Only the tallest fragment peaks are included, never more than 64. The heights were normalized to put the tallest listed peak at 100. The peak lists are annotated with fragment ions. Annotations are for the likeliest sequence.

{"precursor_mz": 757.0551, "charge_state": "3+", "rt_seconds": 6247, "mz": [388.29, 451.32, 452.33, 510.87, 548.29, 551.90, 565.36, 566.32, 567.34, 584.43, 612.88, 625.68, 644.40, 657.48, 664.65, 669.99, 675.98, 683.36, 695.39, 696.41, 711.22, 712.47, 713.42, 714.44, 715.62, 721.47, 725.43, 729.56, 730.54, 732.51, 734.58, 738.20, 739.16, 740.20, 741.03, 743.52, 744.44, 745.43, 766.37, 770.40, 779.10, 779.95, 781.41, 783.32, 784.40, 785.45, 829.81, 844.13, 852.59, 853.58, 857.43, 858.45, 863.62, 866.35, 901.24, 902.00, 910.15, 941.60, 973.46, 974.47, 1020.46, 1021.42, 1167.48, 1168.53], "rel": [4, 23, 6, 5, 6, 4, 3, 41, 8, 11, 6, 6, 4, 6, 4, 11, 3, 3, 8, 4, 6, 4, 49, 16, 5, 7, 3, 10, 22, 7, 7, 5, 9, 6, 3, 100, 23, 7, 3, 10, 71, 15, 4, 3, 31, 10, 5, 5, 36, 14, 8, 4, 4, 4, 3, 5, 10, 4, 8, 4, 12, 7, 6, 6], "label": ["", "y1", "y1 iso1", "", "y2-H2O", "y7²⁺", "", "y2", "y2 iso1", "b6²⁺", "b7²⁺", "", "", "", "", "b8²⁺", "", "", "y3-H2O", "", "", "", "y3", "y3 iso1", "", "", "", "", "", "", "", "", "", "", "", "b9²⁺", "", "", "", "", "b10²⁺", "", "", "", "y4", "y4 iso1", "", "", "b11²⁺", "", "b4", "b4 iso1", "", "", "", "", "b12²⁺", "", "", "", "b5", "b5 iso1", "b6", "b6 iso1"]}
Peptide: [+304.2071]-EFFEYFGNFAFDK[+304.2071] (confidence 99%)
Theoretical neutral mass: 2268.1389 Da; Precursor mass error: +2.0 ppm; Share of listed intensity explained: 66%; Protein match: Poly(A) RNA polymerase, mitochondrial (MTPAP, Q9NVV4); Position in protein: 443-455; Taxon: Homo sapiens; Neutral mass: 2268.143 Da; Order taken from the database: E1-E4

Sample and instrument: The analysed material came from Homo sapiens. Conditions of this sample: material: retina (macular punch inferior to fovea); mixed in multiplex: post-mortem interval 12 h and 18 h, 7 donors; fraction: high pH fraction 34% acetonitrile. Digested with trypsin. The measurements used Orbitrap Eclipse as the mass spectrometer and CID for fragmentation. Fragment m/z values are accurate only to about 0.5.